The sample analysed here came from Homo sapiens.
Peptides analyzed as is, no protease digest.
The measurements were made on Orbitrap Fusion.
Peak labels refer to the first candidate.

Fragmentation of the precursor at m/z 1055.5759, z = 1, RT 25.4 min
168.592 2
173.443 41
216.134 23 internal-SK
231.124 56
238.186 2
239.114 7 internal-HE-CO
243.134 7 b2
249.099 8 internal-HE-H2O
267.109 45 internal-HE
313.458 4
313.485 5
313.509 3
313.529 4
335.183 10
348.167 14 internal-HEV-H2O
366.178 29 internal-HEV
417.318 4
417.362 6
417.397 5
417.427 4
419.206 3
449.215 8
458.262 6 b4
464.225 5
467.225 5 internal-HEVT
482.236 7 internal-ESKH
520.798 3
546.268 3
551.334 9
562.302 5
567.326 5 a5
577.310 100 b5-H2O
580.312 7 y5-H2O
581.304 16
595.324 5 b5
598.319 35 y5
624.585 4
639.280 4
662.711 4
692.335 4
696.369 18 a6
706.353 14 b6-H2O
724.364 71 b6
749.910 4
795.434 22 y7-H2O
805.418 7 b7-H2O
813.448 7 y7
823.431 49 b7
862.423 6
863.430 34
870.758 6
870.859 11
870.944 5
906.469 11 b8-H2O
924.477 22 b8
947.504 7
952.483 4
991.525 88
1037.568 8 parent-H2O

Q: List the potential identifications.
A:
  IESKHEVTI: 99%